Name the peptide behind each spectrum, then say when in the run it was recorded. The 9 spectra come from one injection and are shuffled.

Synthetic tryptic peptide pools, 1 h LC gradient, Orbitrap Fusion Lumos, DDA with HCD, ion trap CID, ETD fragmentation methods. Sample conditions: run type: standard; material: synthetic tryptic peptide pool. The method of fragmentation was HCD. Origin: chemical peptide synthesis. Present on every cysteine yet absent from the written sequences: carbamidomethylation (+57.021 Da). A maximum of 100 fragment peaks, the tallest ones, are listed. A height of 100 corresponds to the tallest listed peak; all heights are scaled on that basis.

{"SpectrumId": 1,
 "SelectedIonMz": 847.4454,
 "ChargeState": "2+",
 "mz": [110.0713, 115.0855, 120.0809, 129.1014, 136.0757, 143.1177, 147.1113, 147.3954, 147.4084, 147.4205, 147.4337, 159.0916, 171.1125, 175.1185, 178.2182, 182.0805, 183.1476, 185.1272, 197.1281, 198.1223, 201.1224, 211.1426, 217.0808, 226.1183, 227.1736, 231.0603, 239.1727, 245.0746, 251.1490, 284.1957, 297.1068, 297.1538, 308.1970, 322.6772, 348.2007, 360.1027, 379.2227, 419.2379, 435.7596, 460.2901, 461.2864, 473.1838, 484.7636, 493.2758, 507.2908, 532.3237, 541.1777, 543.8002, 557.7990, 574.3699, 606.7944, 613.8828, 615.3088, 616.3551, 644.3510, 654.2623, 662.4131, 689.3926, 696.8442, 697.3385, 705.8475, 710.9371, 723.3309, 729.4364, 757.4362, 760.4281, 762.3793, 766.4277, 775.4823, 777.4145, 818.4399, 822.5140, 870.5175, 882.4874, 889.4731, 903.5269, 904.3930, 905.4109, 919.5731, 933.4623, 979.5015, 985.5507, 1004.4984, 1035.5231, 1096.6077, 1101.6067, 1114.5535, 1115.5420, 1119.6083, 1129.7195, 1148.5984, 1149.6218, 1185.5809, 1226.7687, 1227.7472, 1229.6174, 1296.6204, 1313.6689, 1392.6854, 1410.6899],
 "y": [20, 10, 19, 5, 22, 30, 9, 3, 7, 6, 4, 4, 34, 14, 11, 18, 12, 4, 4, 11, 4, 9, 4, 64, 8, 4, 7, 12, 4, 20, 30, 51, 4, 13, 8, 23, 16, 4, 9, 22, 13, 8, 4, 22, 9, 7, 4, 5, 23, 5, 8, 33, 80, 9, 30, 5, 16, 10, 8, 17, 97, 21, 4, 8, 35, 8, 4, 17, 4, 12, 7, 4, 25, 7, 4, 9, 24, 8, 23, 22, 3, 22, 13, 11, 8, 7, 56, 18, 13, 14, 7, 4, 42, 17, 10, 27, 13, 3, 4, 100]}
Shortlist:
1. GIIPQAPLHLLDEDY (confidence 99%)
Labelled peaks: {"110.0713": "imm(H)", "136.0757": "imm(Y)", "143.1177": "a2", "171.1125": "b2", "182.0805": "y1", "284.1957": "b3", "297.1068": "y2", "297.1538": "PQA internal", "348.2007": "PLH internal", "360.1027": "DED internal", "419.2379": "APLH internal", "461.2864": "PLHL internal", "473.1838": "LDED internal", "507.2908": "PQAPL internal", "541.1777": "y4", "574.3699": "PLHLL internal", "644.3510": "PQAPLH internal", "654.2623": "y5", "689.3926": "PLHLLD internal", "696.8442": "y12-H2O++", "697.3385": "y12-NH3++", "705.8475": "y12++", "762.3793": "y13++", "904.3930": "y7", "905.4109": "y7 iso1", "1114.5535": "y9", "1115.5420": "y9 iso1", "1185.5809": "y10", "1296.6204": "y11-NH3", "1392.6854": "y12-H2O", "1410.6899": "y12"}
RT (min): 51.4

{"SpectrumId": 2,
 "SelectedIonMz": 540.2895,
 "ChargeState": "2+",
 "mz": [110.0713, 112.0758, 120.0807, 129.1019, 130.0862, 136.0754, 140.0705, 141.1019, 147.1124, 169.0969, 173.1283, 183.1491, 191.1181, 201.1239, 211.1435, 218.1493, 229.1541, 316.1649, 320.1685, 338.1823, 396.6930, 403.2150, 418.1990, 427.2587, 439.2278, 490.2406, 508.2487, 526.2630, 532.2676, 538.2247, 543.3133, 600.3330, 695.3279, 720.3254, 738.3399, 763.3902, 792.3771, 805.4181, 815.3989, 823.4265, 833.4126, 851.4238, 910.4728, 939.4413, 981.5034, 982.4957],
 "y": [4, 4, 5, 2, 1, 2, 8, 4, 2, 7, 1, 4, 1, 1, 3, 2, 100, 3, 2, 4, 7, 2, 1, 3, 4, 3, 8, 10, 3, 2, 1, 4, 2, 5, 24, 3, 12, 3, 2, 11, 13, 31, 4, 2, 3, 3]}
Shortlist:
1. ISHTSPDIPL (confidence 99%)
Labelled peaks: {"110.0713": "imm(H)", "173.1283": "a2", "201.1239": "b2", "211.1435": "y2-H2O", "229.1541": "y2", "320.1685": "b3-H2O", "338.1823": "b3", "439.2278": "b4", "508.2487": "b5-H2O", "526.2630": "b5", "720.3254": "b7-H2O", "738.3399": "b7", "823.4265": "a8", "833.4126": "b8-H2O", "851.4238": "b8"}
RT (min): 34.1

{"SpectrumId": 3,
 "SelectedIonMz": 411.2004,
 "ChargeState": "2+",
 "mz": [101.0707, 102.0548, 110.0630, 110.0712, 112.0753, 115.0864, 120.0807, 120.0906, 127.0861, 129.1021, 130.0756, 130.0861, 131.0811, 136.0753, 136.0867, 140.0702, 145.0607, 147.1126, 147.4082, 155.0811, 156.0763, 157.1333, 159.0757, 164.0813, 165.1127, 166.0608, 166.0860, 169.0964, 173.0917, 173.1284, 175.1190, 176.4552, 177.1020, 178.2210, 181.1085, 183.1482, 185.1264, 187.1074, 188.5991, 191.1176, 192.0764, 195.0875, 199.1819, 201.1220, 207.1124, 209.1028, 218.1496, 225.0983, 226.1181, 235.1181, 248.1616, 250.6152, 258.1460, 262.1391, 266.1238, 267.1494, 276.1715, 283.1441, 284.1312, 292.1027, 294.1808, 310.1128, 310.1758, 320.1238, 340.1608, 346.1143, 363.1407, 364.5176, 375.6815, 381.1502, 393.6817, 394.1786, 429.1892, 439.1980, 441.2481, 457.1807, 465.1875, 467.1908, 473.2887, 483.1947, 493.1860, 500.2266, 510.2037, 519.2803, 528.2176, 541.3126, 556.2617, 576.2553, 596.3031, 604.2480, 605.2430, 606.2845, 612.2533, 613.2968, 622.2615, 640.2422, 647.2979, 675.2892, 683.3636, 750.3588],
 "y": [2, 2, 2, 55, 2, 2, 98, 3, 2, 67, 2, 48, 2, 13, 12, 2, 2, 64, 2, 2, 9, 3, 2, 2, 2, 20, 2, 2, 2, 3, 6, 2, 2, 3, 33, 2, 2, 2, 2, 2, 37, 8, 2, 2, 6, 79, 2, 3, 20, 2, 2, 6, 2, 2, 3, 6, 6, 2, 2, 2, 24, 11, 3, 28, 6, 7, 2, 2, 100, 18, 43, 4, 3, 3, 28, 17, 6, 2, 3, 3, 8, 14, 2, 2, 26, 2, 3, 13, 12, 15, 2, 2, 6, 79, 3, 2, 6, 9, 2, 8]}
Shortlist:
1. AHGDFFK (confidence 99%)
Labelled peaks: {"110.0712": "imm(H)", "120.0807": "imm(F)", "129.1021": "y1-H2O", "130.0861": "y1-NH3", "147.1126": "y1", "181.1085": "a2", "195.0875": "HG internal", "209.1028": "b2", "266.1238": "b3", "276.1715": "y2-H2O", "294.1808": "y2", "310.1128": "HGD internal", "320.1238": "GDF internal", "363.1407": "b4-H2O", "375.6815": "y6++", "381.1502": "b4", "441.2481": "y3", "457.1807": "HGDF internal", "467.1908": "GDFF internal", "500.2266": "a5", "510.2037": "b5-H2O", "528.2176": "b5", "613.2968": "y5", "647.2979": "a6", "675.2892": "b6", "750.3588": "y6"}
RT (min): 20.2

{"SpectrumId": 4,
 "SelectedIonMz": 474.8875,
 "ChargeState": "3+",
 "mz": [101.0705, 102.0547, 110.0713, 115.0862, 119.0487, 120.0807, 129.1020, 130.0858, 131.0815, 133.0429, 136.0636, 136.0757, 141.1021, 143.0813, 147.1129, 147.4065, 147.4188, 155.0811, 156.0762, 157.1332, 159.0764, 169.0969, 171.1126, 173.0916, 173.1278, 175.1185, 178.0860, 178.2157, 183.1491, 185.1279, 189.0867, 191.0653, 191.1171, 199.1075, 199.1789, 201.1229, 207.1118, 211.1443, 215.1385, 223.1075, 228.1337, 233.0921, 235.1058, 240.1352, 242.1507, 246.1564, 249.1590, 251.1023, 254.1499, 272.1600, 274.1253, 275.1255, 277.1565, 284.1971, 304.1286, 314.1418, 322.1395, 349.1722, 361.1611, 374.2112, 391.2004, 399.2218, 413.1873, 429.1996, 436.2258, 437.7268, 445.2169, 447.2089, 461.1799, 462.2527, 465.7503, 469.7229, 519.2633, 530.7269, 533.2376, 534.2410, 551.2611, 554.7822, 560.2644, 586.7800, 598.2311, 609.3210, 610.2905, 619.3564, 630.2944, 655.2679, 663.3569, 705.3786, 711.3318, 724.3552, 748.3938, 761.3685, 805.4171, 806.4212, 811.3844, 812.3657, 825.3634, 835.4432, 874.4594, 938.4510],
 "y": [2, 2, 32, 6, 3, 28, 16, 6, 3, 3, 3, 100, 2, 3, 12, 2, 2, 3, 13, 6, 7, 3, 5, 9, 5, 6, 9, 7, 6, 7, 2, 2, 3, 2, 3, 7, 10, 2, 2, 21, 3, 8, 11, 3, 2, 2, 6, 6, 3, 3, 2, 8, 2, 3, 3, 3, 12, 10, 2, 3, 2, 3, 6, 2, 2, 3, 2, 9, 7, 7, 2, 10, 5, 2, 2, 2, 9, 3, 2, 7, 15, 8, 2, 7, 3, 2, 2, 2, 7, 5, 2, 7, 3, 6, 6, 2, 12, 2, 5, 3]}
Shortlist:
1. YSAYLNIHM[Oxidation]GTH (confidence 99%)
Labelled peaks: {"110.0713": "imm(H)", "131.0815": "SA-CO internal", "136.0757": "imm(Y)", "156.0762": "y1", "159.0764": "SA internal", "207.1118": "AY-CO internal", "223.1075": "a2", "228.1337": "LN internal", "233.0921": "b2-H2O", "235.1058": "AY internal", "249.1590": "YL-CO internal", "251.1023": "b2", "277.1565": "YL internal", "304.1286": "b3-H2O", "314.1418": "y3", "322.1395": "b3", "391.2004": "YLN internal", "413.1873": "y7++", "437.7268": "y8-CH4SO++", "461.1799": "y4", "469.7229": "y8++", "519.2633": "y9-CH4SO++", "534.2410": "y5-CH4SO", "551.2611": "y9++", "554.7822": "y10-CH4SO++", "586.7800": "y10++", "598.2311": "y5", "630.2944": "y11++", "711.3318": "y6", "761.3685": "y7-CH4SO", "825.3634": "y7", "874.4594": "y8-CH4SO", "938.4510": "y8"}
RT (min): 26.3

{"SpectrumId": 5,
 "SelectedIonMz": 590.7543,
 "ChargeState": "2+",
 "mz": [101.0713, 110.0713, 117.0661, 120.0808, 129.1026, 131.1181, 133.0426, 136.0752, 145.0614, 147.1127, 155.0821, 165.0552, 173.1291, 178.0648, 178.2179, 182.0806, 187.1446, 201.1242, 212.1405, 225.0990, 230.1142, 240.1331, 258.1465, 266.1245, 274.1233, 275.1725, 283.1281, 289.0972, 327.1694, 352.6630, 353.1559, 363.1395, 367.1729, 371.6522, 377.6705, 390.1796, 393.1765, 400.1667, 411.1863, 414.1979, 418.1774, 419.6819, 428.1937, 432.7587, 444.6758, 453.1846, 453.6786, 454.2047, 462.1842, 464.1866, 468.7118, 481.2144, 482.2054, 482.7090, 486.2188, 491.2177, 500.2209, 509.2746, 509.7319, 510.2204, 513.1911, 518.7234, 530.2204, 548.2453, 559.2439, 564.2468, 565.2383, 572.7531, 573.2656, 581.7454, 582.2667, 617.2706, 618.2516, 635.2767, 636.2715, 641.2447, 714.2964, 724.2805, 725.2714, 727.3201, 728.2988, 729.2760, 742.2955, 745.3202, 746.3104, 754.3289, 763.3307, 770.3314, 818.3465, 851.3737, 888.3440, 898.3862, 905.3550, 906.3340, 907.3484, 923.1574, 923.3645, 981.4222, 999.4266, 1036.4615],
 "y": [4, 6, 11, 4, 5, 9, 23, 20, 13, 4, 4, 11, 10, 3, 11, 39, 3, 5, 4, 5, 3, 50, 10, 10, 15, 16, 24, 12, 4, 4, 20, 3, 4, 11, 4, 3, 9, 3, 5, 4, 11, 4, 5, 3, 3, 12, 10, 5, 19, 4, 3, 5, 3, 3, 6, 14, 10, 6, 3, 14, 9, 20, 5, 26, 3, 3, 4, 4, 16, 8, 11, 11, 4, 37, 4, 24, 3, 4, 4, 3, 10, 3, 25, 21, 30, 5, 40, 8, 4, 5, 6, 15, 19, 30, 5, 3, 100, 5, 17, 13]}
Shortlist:
1. GSLCQSHQTY (confidence 99%)
Labelled peaks: {"101.0713": "imm(Q)", "110.0713": "imm(H)", "117.0661": "a2", "133.0426": "imm(C(cam))", "136.0752": "imm(Y)", "145.0614": "b2", "173.1291": "SL-CO internal", "182.0806": "y1", "201.1242": "SL internal", "225.0990": "SH internal", "230.1142": "QT internal", "240.1331": "b3-H2O", "258.1465": "b3", "266.1245": "HQ internal", "274.1233": "LC internal", "283.1281": "y2", "289.0972": "CQ internal", "353.1559": "QSH internal", "367.1729": "HQT internal", "390.1796": "a4", "393.1765": "y3-H2O", "400.1667": "b4-H2O", "411.1863": "y3", "418.1774": "b4", "453.1846": "y7-H2O++", "453.6786": "y7-NH3++", "454.2047": "SHQT internal", "462.1842": "y7++", "481.2144": "QSHQ internal", "491.2177": "b9-H2O++", "500.2209": "b9++", "509.7319": "y8-H2O++", "510.2204": "y8-NH3++", "513.1911": "CQSH internal", "518.7234": "y8++", "530.2204": "y4-H2O", "548.2453": "y4", "581.7454": "precursor-H2O++", "617.2706": "y5-H2O", "618.2516": "y5-NH3", "635.2767": "y5", "636.2715": "y5 iso1", "745.3202": "y6-H2O", "746.3104": "y6-NH3", "763.3307": "y6", "770.3314": "b7", "898.3862": "b8", "905.3550": "y7-H2O", "906.3340": "y7-NH3", "907.3484": "y7-NH3 iso1", "923.3645": "y7", "981.4222": "b9-H2O", "999.4266": "b9", "1036.4615": "y8"}
RT (min): 17.2

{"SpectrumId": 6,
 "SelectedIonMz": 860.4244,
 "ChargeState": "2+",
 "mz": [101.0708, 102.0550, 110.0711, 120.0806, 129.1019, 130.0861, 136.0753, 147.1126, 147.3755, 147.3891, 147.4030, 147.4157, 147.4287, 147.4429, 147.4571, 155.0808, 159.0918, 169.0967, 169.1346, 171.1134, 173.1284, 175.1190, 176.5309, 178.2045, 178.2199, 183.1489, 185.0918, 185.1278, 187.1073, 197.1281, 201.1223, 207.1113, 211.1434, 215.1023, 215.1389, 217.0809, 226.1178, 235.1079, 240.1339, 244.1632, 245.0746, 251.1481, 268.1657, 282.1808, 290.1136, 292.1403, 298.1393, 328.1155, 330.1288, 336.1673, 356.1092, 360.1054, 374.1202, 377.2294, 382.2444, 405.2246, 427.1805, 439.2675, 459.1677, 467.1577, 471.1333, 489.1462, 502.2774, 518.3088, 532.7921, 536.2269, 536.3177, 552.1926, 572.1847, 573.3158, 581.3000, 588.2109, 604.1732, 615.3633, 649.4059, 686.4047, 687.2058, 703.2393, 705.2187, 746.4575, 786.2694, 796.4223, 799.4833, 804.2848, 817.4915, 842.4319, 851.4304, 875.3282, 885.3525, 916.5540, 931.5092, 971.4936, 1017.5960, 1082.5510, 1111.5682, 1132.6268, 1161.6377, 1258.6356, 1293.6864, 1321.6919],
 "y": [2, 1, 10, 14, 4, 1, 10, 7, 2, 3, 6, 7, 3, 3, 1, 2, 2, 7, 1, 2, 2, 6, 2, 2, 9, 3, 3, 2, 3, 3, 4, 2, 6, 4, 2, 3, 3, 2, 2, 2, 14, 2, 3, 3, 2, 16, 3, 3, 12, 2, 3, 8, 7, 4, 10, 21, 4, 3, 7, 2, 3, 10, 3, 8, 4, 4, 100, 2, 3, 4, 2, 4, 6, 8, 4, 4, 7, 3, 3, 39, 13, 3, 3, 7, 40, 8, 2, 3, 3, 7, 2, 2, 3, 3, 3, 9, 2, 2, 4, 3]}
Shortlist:
1. VDDEEDTVAPLPGHLL (confidence 99%)
Labelled peaks: {"102.0550": "imm(E)", "110.0711": "imm(H)", "155.0808": "PG internal", "169.0967": "AP internal", "171.1134": "VA internal", "173.1284": "TV-CO internal", "183.1489": "PL-CO internal", "187.1073": "a2", "201.1223": "TV internal", "211.1434": "PL internal", "215.1023": "b2", "217.0809": "DT internal", "245.0746": "DE internal", "251.1481": "HL internal", "268.1657": "VAP internal", "282.1808": "APL internal", "292.1403": "PGH internal", "330.1288": "b3", "356.1092": "DEE-H2O internal", "360.1054": "DDE internal", "374.1202": "DEE internal", "382.2444": "y3", "405.2246": "LPGH internal", "439.2675": "y4", "459.1677": "b4", "489.1462": "DDEE internal", "502.2774": "PLPGH internal", "536.3177": "y5", "588.2109": "b5", "615.3633": "PLPGHL internal", "649.4059": "y6", "703.2393": "b6", "746.4575": "y7", "786.2694": "b7-H2O", "804.2848": "b7", "817.4915": "y8", "851.4304": "precursor-H2O++", "885.3525": "b8-H2O", "916.5540": "y9", "1017.5960": "y10", "1132.6268": "y11"}
RT (min): 44.6

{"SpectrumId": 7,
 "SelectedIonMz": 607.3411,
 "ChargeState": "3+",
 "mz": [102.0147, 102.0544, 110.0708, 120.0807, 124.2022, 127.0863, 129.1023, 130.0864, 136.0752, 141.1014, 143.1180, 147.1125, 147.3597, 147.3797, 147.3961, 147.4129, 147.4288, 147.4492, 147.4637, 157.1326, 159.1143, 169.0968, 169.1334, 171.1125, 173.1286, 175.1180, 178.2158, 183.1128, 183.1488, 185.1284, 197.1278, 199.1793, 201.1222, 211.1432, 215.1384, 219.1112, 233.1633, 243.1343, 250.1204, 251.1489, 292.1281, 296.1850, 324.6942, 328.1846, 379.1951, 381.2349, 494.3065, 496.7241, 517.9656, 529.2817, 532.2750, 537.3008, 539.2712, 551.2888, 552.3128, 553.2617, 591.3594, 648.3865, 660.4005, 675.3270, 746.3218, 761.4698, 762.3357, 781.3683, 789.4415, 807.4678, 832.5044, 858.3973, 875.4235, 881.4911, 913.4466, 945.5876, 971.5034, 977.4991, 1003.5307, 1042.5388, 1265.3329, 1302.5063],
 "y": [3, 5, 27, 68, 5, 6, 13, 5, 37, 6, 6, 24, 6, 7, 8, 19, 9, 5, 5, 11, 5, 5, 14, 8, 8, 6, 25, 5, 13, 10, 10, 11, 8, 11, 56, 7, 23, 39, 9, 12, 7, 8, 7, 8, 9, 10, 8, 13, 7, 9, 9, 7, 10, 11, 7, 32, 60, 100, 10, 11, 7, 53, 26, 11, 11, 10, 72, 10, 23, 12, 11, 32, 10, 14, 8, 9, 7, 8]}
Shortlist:
1. LENYQNLLALGPPLHK (confidence 99%)
Labelled peaks: {"102.0544": "imm(E)", "110.0708": "imm(H)", "129.1023": "y1-H2O", "130.0864": "y1-NH3", "136.0752": "imm(Y)", "143.1180": "LG-CO internal", "147.1125": "y1", "157.1326": "LA-CO internal", "171.1125": "LG internal", "183.1488": "PL-CO internal", "185.1284": "LA internal", "211.1432": "PL internal", "215.1384": "a2", "243.1343": "b2", "251.1489": "LH internal", "292.1281": "YQ internal", "296.1850": "y5++", "324.6942": "y6++", "381.2349": "y7++", "494.3065": "y4", "591.3594": "y5", "648.3865": "y6", "761.4698": "y7", "762.3357": "b6", "789.4415": "y14++", "832.5044": "y8", "858.3973": "b7-NH3", "875.4235": "b7", "945.5876": "y9"}
RT (min): 43.1

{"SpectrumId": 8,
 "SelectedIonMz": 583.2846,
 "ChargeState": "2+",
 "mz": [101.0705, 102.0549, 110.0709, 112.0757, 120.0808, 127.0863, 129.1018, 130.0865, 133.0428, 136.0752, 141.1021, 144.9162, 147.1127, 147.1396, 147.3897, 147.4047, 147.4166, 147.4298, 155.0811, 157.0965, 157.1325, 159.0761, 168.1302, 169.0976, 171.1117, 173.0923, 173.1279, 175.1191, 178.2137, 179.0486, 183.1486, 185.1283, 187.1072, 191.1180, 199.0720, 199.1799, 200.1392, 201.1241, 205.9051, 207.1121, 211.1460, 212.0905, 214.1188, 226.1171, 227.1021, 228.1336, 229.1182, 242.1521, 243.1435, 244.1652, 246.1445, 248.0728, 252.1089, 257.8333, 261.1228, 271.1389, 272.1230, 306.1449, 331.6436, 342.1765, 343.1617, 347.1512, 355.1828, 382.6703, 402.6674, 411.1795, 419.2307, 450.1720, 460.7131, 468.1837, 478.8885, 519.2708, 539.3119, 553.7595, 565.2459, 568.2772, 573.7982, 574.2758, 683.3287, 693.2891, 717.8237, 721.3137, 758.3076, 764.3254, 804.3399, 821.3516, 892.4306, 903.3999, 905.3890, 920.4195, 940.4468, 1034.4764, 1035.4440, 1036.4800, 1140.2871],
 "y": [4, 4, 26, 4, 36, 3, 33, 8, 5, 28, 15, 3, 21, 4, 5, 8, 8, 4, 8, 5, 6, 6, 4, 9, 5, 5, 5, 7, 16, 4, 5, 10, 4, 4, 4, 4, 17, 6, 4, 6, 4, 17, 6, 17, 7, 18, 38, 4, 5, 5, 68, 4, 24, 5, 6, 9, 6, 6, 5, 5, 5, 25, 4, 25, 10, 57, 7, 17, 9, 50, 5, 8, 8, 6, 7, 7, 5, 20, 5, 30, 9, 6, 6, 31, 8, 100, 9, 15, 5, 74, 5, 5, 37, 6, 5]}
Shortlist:
1. NHSEPQAGVNL (confidence 99%)
Labelled peaks: {"101.0705": "imm(Q)", "102.0549": "imm(E)", "110.0709": "imm(H)", "129.1018": "GV-CO internal", "157.0965": "GV internal", "214.1188": "VN internal", "226.1171": "PQ internal", "227.1021": "EP internal", "228.1336": "y2-H2O", "229.1182": "y2-NH3", "246.1445": "y2", "252.1089": "b2", "271.1389": "GVN internal", "342.1765": "AGVN internal", "347.1512": "b6++", "382.6703": "b7++", "402.6674": "b8-NH3++", "411.1795": "b8++", "450.1720": "b4-H2O", "460.7131": "b9++", "468.1837": "b4", "574.2758": "precursor-H2O++", "693.2891": "b6", "764.3254": "b7", "821.3516": "b8", "892.4306": "a9", "903.3999": "b9-NH3", "920.4195": "b9"}
RT (min): 25.0

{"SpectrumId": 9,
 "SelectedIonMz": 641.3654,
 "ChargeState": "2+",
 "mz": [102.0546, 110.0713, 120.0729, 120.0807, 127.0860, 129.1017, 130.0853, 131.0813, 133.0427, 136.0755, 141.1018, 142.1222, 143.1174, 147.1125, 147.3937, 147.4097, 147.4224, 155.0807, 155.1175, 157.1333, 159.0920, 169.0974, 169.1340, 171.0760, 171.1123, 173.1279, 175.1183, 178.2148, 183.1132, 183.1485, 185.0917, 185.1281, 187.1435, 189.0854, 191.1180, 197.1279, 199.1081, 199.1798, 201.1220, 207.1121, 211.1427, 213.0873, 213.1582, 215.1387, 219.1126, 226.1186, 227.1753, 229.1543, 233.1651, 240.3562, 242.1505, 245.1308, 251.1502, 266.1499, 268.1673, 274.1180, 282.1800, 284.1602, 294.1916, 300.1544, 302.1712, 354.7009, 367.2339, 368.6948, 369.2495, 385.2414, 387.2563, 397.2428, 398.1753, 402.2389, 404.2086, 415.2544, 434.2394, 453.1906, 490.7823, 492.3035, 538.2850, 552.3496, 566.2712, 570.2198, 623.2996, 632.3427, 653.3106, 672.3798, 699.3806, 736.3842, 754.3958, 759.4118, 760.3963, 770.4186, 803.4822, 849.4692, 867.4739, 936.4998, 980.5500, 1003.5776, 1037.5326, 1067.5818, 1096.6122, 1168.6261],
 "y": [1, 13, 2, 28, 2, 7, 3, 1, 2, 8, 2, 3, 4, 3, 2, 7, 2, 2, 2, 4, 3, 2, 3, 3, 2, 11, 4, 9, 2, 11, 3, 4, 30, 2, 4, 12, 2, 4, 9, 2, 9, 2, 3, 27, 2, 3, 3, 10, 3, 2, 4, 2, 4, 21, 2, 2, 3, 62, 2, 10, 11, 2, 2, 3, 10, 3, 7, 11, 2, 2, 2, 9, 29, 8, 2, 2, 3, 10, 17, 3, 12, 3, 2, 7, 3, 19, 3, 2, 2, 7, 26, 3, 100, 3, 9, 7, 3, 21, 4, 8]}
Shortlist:
1. ITSLPAM[Oxidation]HLGLL (confidence 99%)
Labelled peaks: {"110.0713": "imm(H)", "141.1018": "PA-CO internal", "143.1174": "LG-CO internal", "169.0974": "PA internal", "171.0760": "TS-H2O internal", "171.1123": "LG internal", "173.1279": "SL-CO internal", "183.1132": "SL-H2O internal", "183.1485": "LP-CO internal", "187.1435": "a2", "189.0854": "TS internal", "197.1279": "b2-H2O", "201.1220": "SL internal", "211.1427": "LP internal", "215.1387": "b2", "227.1753": "y2-H2O", "251.1502": "HL internal", "282.1800": "LPA internal", "284.1602": "b3-H2O", "302.1712": "b3", "387.2563": "a4", "397.2428": "b4-H2O", "415.2544": "b4", "434.2394": "b8++", "453.1906": "PAM[Oxidation]H internal", "490.7823": "b9++", "552.3496": "y5", "566.2712": "PAM[Oxidation]HL internal", "623.2996": "PAM[Oxidation]HLG internal", "632.3427": "precursor-H2O++", "699.3806": "y6", "770.4186": "y7", "803.4822": "y8-CH4SO", "867.4739": "b8", "980.5500": "b9", "1037.5326": "b10", "1067.5818": "y10", "1168.6261": "y11"}
RT (min): 45.0